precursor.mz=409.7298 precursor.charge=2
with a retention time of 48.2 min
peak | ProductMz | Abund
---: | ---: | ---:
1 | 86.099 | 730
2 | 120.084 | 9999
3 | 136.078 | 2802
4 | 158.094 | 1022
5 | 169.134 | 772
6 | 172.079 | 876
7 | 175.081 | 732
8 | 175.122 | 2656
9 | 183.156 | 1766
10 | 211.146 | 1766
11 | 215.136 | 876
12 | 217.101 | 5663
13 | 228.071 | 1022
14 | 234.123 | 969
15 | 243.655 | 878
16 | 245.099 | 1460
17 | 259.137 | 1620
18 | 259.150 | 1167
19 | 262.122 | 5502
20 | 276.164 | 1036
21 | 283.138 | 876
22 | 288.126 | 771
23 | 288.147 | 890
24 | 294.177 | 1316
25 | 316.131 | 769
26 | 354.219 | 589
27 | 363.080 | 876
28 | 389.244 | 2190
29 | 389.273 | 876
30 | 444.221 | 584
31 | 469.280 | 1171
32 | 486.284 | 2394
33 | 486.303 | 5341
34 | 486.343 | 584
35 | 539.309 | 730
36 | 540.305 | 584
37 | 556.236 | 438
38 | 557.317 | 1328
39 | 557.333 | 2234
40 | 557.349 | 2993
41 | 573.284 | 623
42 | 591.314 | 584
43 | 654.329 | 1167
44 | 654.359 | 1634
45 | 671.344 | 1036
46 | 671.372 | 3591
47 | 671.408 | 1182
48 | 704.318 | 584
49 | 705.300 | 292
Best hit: FNAPLTR (confidence 99%)
Modified residues: none
Elemental formula: C37H59N11O10
Theoretical neutral mass: 817.4446 Da
Matched intensity: 40%
Neutral mass: 817.445 Da
Order not fixed by the main ion series: none
Peaks accounted for: immonium L/I = 86.099, y1-NH3 = 158.094, y1 = 175.122, a2 = 234.123, y4 2+ = 243.655, y2-NH3 = 259.137, b2 = 262.122, y2 = 276.164, internal NAP = 283.138, b3-NH3 = 316.131, y3 = 389.244, y4-NH3 = 469.280, y4 = 486.303, y5-NH3 = 540.305, y5 = 557.333, y6-NH3 = 654.359, y6 = 671.372

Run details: Sample details: organism: Helicobacter pylori. Digestion was done with trypsin.